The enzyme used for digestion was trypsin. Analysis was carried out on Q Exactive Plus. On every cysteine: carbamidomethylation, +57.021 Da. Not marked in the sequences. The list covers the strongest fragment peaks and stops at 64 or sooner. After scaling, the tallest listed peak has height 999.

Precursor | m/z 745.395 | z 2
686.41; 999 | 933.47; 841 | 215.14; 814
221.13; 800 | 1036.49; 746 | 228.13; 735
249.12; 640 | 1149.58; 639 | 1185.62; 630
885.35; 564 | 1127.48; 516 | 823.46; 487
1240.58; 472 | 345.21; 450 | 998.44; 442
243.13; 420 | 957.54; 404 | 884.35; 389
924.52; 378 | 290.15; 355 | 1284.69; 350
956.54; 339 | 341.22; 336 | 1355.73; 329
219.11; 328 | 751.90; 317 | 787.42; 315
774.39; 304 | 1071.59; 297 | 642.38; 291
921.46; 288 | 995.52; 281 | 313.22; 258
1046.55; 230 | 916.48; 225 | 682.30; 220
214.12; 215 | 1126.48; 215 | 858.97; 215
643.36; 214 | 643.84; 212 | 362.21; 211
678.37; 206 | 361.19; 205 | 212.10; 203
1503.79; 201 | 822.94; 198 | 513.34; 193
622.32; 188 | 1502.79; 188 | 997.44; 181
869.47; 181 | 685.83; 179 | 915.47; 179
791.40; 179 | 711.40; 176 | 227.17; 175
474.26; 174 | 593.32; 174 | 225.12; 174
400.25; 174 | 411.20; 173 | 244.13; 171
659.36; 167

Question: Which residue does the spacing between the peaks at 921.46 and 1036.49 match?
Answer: The two peaks differ by 115.03; this matches aspartate (D), residue mass 115.03.

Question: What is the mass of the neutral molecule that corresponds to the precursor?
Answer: 1488.775 Da, the result of (m/z minus 1.00728) times 2.

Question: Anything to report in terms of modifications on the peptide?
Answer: No modifications to list.

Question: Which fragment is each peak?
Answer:
y3+ +PTK 345.21
y4+ +E 474.26
y7+ +SNV 774.39
y8+ +F 921.46
y9+ +D 1036.49
y10+ +L 1149.58
b3+ +GGL 228.13
b4+ +L 341.22
a4+ 313.22

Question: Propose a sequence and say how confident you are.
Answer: GGLLLDFSNVEPTK
Estimated confidence: 0.99
Probably mixed in: TFLELSDFEACR [z=2] - b2+ 249.12, b3+ 362.21, y5+ 682.30, y7+ 884.35, y8+ 997.44, y9+ 1126.48